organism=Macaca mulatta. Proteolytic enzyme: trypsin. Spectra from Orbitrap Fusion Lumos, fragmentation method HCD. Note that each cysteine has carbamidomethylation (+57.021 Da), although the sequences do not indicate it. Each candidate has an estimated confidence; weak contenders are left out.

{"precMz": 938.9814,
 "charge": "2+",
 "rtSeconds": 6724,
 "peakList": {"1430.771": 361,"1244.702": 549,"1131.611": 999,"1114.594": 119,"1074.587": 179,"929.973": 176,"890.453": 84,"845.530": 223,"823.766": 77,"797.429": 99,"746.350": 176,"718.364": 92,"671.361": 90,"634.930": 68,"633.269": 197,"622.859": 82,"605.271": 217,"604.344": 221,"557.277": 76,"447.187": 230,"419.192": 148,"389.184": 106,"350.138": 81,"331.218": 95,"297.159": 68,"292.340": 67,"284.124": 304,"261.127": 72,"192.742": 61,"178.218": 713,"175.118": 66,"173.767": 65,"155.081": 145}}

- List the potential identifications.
  PGEYWLGNDKISQLTR, very strong

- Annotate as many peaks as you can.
  1131.611 -> y10; 1244.702 -> y11; 1430.771 -> y12; 284.124 -> b3; 447.187 -> b4; 845.530 -> y7; 604.344 -> y5; 605.271 -> a5; 633.269 -> b5; 1074.587 -> y9; 929.973 -> parent-H2O^2+; 746.350 -> b6; 419.192 -> a4; 155.081 -> b2; 1114.594 -> y10-NH3; 797.429 -> y13^2+; 890.453 -> y15^2+; 622.859 -> y11^2+; 175.118 -> y1

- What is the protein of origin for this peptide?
  Fibrinogen beta chain (FGB, F6UZ87), residues 319 to 334 (not unique: other genes encoding it, 1).

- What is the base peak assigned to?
  What appears at m/z 1131.611 is y10, namely the last 10 residues (GNDKISQLTR), charge 1+.

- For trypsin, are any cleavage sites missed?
  Count: 1. Location: after K10.

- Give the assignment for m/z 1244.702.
  What appears at m/z 1244.702 is y11, namely the last 11 residues (LGNDKISQLTR), charge 1+.